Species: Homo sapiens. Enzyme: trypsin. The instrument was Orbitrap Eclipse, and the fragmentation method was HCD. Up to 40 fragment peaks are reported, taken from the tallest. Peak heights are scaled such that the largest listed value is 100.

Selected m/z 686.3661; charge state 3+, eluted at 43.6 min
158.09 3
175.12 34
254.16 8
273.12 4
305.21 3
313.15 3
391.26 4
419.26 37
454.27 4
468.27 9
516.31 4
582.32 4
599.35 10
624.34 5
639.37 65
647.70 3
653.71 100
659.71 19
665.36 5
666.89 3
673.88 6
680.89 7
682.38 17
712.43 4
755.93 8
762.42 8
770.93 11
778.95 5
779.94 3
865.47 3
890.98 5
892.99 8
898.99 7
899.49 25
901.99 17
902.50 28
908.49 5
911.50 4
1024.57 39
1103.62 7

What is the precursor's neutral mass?
2056.076 Da, the result of (m/z minus 1.00728) times 3.

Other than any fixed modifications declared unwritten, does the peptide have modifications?
Yes, report a TMTpro tag on the N-terminus and phosphorylation on S4.

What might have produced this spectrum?
(tmtpro)-NPPS(ph)PRPSQLPVLDR
Estimated confidence: 0.99
Could also be: none

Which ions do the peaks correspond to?
y1 175.12 | y5 599.35 | y6 712.43 | y9 1024.57 | y11^2 639.37 | b1 419.26 | b2 516.31 | y1-NH3 158.09 | y2-NH3 273.12 | y5-NH3 582.32 | y12-H3PO4^2 673.88 | y14-H3PO4^2 770.93 | b4-H3PO4 682.38 | b6-H3PO4^2 468.27 | b9-H3PO4^2 624.34 | b10-H3PO4^2 680.89 | b12-H3PO4^2 778.95 | b14-H3PO4^2 892.99 | a1 391.26 | precursor-H3PO4^3 653.71 | internal-PR 254.16 | internal-PSQ 313.15 | tag ion 305.21

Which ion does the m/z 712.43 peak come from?
That's y6 at m/z 712.43, in other words the last 6 residues (LPVLDR), charge 1+.